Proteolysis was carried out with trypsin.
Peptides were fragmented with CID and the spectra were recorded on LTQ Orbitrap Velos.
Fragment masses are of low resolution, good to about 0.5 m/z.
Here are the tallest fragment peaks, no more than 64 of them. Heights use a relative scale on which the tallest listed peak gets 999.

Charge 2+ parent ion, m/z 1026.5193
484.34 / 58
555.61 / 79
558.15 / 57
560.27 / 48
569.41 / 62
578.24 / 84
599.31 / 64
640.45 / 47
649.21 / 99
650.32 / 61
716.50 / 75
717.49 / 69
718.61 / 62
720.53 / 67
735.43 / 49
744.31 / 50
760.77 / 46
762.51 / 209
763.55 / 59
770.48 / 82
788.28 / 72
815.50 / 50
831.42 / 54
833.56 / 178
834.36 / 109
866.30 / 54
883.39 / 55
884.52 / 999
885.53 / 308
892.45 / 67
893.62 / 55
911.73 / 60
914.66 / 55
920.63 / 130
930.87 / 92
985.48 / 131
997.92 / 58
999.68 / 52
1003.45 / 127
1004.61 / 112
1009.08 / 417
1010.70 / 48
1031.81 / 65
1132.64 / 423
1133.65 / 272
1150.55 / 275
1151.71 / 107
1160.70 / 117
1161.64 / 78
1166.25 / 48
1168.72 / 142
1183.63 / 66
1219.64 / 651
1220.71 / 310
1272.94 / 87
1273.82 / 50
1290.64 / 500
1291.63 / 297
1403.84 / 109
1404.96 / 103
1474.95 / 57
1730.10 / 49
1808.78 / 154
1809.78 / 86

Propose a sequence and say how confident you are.
YDALDALASTFPAGTVSGAPK, 99%

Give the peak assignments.
716.50 -> y8 | 884.52 -> y10 | 1132.64 -> y12 | 1219.64 -> y13 | 1290.64 -> y14 | 1403.84 -> y15 | 1474.95 -> y16 | 578.24 -> b5 | 649.21 -> b6 | 762.51 -> b7 | 833.56 -> b8 | 920.63 -> b9 | 1168.72 -> b11 | 1808.78 -> b19 | 770.48 -> y9-NH3 | 560.27 -> b5-H2O | 744.31 -> b7-H2O | 815.50 -> b8-H2O | 1003.45 -> b10-H2O | 1150.55 -> b11-H2O | 892.45 -> a9 | 763.55 -> b7 13C | 885.53 -> y10 13C | 1133.65 -> y12 13C | 1151.71 -> b11-H2O 13C | 1220.71 -> y13 13C | 1291.63 -> y14 13C | 1404.96 -> y15 13C | 1809.78 -> b19 13C

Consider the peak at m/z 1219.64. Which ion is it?
m/z: 1219.64 | Ion: y13 | Description: the last 13 residues (STFPAGTVSGAPK), charge 1+

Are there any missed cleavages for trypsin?
No missed sites.